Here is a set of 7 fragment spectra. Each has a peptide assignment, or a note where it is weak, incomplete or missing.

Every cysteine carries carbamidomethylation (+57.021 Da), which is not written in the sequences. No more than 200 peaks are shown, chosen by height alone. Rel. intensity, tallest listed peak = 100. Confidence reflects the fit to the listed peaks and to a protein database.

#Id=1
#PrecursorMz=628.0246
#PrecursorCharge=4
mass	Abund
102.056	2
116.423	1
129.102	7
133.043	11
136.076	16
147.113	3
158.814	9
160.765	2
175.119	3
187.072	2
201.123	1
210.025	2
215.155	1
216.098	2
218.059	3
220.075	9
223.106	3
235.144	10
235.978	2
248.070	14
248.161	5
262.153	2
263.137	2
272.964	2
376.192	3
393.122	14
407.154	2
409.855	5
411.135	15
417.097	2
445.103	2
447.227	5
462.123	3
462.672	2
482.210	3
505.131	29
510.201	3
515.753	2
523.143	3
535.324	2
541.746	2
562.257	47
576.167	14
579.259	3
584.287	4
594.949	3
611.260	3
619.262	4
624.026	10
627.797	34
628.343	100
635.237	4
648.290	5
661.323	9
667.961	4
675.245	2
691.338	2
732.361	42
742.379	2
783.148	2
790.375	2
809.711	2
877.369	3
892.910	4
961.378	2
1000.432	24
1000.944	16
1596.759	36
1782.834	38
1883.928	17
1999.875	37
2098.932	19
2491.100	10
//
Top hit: CSYVGCGESQVDHSTIHSQETK
How sure: 0.99
Could also be: none found
Modifications: only the fixed ones | Precursor mass error: +1.9 ppm | Residues whose order the peaks leave open: C1-S2, G7-E8, S9-Q10, V11-D12, H13-E20
Fragment matches: 147.113 = y1 | 248.161 = y2 | 584.287 = y10(2+) | 691.338 = y12(2+) | 1596.759 = y14 | 1782.834 = y16 | 594.949 = y16(3+) | 648.290 = y17(3+) | 1999.875 = y18 | 1000.432 = y18(2+) | 2098.932 = y19 | 248.070 = b2 | 411.135 = b3 | 510.201 = b4 | 129.102 = y1-H2O | 790.375 = y14-NH3(2+) | 393.122 = b3-H2O | 133.043 = a1 | 220.075 = a2 | 482.210 = a4 | 187.072 = int GE | 216.098 = int SQ | 218.059 = int GC | 235.144 = int YV-CO | 263.137 = int YV | 102.056 = Imm-E | 136.076 = Imm-Y

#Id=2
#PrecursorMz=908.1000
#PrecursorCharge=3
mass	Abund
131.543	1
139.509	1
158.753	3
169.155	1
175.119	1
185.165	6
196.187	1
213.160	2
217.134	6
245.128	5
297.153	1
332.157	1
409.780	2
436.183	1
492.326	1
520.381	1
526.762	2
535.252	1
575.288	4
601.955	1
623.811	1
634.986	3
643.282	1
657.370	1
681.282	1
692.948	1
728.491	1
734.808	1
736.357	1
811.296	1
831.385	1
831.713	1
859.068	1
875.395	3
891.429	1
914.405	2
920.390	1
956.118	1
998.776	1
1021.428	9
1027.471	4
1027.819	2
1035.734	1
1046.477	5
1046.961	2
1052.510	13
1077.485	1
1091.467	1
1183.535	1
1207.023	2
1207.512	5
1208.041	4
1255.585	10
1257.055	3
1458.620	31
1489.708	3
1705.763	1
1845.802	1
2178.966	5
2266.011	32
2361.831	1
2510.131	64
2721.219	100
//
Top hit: LVPFSSPRPPGEPPGGEPLMEDCEK
How sure: 0.90
Could also be: none found
Modifications: only the fixed ones | Precursor mass error: +0.1 ppm | Residues whose order the peaks leave open: L1-V2, P7-E12, P14-G15, G16-E17, P18-L19, M20-D22, C23-K25
Fragment matches: 436.183 = y3 | 811.296 = y6 | 1021.428 = y8 | 1207.512 = y10 | 681.282 = y12(2+) | 1458.620 = y13 | 1046.477 = y19(2+) | 2178.966 = y20 | 2266.011 = y21 | 1207.023 = y22(2+) | 2510.131 = y23 | 1255.585 = y23(2+) | 213.160 = b2 | 891.429 = b18-NH3(2+) | 185.165 = a2 | 217.134 = int PF-CO | 245.128 = int PF | 332.157 = int PFS | 535.252 = int PGEPPG

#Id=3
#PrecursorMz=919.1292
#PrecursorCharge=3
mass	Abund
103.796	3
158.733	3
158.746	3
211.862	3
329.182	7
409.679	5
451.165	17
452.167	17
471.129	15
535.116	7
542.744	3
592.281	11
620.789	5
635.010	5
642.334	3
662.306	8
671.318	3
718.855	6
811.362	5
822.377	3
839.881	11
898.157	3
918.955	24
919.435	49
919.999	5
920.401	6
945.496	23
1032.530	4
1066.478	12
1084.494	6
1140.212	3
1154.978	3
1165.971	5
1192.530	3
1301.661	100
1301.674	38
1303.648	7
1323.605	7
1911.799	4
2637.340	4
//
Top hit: QEGPATQVDSAVGTLPATSPQSTSVQAK
How sure: 0.60
Could also be: none found
Fragment matches: 945.496 = y9 | 1032.530 = y10 | 1301.674 = y13 | 1084.494 = b11 | 329.182 = y3-NH3 | 642.334 = y13-H2O(2+) | 1066.478 = b11-H2O | 1323.605 = b14-H2O

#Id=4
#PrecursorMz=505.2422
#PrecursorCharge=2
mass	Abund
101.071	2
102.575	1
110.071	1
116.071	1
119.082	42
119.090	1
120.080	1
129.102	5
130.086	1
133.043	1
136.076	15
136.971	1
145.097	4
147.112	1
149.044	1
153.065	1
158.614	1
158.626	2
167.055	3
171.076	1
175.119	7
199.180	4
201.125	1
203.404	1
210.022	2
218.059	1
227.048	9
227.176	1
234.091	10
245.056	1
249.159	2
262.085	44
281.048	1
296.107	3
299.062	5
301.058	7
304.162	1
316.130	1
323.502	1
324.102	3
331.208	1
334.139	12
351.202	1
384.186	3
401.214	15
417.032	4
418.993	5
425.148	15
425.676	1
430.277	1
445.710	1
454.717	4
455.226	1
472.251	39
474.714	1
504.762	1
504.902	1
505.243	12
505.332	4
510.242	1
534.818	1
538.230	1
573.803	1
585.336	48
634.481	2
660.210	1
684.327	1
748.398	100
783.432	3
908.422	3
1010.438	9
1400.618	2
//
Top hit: TCYIAPER
How sure: 0.99
Could also be: none found
Modifications: only the fixed ones | Precursor mass error: -0.0 ppm | Residues whose order the peaks leave open: none
Fragment matches: 175.119 = y1 | 304.162 = y2 | 401.214 = y3 | 472.251 = y4 | 585.336 = y5 | 748.398 = y6 | 908.422 = y7 | 454.717 = y7(2+) | 262.085 = b2 | 425.148 = b3 | 538.230 = b4 | 384.186 = y3-NH3 | 455.226 = y4-NH3 | 445.710 = y7-H2O(2+) | 234.091 = a2 | 505.243 = precursor(2+) | 296.107 = int CY-CO | 324.102 = int CY | 133.043 = Imm-C(cam) | 136.076 = Imm-Y

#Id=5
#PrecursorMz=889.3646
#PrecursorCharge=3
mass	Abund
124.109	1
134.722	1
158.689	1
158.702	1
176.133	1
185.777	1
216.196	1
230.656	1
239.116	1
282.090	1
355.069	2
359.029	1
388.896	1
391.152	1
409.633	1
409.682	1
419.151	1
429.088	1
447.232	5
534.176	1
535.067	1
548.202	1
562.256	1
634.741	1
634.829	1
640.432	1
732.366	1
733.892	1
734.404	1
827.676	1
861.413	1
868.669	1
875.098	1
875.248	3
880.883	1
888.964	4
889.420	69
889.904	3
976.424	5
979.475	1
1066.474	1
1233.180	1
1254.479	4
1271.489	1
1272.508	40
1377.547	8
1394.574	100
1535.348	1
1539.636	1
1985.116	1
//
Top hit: AMYLHTVSDCDTSSICEDSFDGR
How sure: 0.60
Could also be: none found
Fragment matches: 1272.508 = y11 | 1394.574 = b12 | 239.116 = int HT

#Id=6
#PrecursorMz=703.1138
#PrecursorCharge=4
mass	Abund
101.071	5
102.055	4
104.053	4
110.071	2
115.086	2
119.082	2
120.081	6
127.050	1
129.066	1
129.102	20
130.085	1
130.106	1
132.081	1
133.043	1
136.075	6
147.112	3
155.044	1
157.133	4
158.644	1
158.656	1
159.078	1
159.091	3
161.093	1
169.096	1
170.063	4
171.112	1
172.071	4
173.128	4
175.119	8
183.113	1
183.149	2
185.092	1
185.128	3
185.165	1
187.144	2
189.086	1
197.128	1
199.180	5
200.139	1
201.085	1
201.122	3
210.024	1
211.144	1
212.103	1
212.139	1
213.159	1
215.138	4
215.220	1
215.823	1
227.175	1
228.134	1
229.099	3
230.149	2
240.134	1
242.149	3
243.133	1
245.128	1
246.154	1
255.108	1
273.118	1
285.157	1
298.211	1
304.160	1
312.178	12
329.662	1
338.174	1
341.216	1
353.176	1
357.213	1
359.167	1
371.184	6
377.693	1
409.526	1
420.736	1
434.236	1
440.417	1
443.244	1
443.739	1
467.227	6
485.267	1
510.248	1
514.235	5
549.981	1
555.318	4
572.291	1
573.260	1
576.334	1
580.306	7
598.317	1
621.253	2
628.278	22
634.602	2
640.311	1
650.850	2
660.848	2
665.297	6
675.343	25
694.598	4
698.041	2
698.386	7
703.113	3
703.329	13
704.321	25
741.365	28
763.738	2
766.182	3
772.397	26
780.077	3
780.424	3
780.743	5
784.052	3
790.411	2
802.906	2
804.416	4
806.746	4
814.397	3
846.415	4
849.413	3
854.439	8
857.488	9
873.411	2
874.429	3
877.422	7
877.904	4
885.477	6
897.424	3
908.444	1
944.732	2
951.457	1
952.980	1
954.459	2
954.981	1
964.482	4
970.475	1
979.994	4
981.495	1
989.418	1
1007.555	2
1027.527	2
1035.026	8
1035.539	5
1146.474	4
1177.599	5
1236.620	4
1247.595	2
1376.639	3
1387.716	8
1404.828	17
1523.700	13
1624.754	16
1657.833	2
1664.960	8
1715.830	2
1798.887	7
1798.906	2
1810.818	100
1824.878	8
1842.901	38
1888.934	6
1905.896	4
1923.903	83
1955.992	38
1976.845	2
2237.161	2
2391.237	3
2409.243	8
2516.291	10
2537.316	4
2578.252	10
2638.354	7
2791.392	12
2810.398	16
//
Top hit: GNTQATSHSFDVRVLTQLLLNSDHR
How sure: 0.99
Could also be: none found
Modifications: none | Precursor mass error: -0.2 ppm | Residues whose order the peaks leave open: G1-N2, S7-D11, V12-T16, S22-D23
Fragment matches: 175.119 = y1 | 312.178 = y2 | 514.235 = y4 | 628.278 = y5 | 741.365 = y6 | 371.184 = y6(2+) | 854.439 = y7 | 555.318 = y14(3+) | 2237.161 = y19 | 780.077 = y20(3+) | 2409.243 = y21 | 2537.316 = y22 | 2638.354 = y23 | 172.071 = b2 | 273.118 = b3 | 573.260 = b6 | 1146.474 = b11 | 572.291 = b16(3+) | 1842.901 = b17 | 1955.992 = b18 | 1035.026 = b19(2+) | 2391.237 = y21-H2O | 155.044 = b2-NH3 | 255.108 = b3-H2O | 849.413 = b16-NH3(2+) | 1824.878 = b17-H2O | 703.113 = precursor(4+) | 341.216 = int LLN | 101.071 = Imm-Q | 110.071 = Imm-H | 120.081 = Imm-F

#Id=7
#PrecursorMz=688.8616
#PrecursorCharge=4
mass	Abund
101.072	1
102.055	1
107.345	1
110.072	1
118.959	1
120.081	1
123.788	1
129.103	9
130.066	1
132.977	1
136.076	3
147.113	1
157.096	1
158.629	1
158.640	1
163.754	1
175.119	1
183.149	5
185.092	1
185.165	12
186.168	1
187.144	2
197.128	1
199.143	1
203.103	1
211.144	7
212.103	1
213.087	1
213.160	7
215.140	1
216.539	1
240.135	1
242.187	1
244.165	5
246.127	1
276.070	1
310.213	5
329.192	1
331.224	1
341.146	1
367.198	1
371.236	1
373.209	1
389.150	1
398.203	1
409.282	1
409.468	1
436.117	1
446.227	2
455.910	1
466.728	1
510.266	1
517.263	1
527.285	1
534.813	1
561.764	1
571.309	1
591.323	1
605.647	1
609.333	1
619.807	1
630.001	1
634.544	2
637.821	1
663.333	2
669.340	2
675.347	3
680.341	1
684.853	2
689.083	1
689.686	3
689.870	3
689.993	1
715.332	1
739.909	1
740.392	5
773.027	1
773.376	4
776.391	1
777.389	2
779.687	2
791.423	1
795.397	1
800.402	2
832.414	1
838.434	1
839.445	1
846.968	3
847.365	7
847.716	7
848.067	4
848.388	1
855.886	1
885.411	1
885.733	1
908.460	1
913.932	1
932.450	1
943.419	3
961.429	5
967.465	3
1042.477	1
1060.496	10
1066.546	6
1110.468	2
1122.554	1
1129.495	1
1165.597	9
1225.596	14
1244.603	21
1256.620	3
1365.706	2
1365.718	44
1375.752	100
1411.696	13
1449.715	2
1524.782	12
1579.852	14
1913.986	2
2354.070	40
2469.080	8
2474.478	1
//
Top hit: ETQMKDLDVITIPSKDVVMVHEPK
How sure: 0.90
Could also be: none found
Modifications: none | Precursor mass error: -0.5 ppm | Residues whose order the peaks leave open: E1-D8, P13-S14, K15-D16, V18-M19
Fragment matches: 147.113 = y1 | 244.165 = y2 | 373.209 = y3 | 510.266 = y4 | 609.333 = y5 | 839.445 = y7 | 591.323 = y10(2+) | 1365.718 = y12 | 455.910 = y12(3+) | 739.909 = y13(2+) | 1579.852 = y14 | 527.285 = y14(3+) | 846.968 = y15(2+) | 961.429 = b8 | 1060.496 = b9 | 637.821 = b11(2+) | 605.647 = b16(3+) | 1913.986 = b17 | 129.103 = y1-H2O | 213.087 = b2-H2O | 341.146 = b3-H2O | 943.419 = b8-H2O | 1042.477 = b9-H2O | 1256.620 = b11-H2O | 102.055 = a1 | 203.103 = a2 | 101.072 = Imm-Q | 110.072 = Imm-H

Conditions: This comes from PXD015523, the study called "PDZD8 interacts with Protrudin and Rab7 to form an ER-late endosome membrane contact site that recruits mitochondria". The origin of the sample is Homo sapiens. The study identifies interaction partners of the ER protein PDZD8 and of Protrudin (ZFYVE27) to characterise an ER–late endosome membrane contact site. Endogenous proteins were immunoprecipitated from crosslinked HCT116 cells with anti-PDZD8 or anti-Protrudin antibodies, or without antibody as control, in three biological replicates each, and analysed by label-free mass spectrometry. DSP-crosslinked HCT116 lysates; antibody pull-down on protein G magnetic beads, on-column trypsin digestion, C18 StageTips; 50 cm PepMap column, 140 min gradient, Q Exactive Plus, data-dependent top-10 HCD; MaxQuant/Andromeda peak lists. Protein cleavage by trypsin. Instrument | Q Exactive Plus. Multiply charged fragments may be listed at their singly charged m/z, since the data were charge-deconvoluted.